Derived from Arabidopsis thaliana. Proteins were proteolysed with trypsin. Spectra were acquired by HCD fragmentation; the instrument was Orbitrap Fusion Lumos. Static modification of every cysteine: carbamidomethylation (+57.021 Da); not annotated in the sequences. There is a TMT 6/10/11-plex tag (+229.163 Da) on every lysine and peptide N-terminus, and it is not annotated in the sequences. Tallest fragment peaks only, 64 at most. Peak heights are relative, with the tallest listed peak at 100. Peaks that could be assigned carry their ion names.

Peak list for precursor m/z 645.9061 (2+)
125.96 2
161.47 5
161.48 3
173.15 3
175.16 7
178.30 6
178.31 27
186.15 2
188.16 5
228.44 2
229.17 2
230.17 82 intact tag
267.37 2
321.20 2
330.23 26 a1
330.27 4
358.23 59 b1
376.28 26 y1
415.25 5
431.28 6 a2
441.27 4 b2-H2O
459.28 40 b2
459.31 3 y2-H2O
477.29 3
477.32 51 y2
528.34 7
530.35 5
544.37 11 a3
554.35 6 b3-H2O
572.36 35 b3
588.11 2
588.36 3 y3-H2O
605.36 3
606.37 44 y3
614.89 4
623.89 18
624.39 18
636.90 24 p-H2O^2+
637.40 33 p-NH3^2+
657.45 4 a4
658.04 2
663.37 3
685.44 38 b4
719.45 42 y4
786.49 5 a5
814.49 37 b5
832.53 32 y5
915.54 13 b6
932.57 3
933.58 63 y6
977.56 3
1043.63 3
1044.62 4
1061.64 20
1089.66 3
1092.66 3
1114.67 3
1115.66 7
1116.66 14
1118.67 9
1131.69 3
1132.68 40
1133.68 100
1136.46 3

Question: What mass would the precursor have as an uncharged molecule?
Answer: With 1.00728 as the proton mass, (m/z − 1.00728) × 2 = 1289.798 Da.

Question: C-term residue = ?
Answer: Lysine (K).

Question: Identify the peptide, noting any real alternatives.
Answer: QTLLETK
Estimated confidence: 0.99

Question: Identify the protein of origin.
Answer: Photosystem II stability/assembly factor HCF136, chloroplastic (HCF136, O82660), residues 118 to 124 (other genes whose proteins hold it: 3).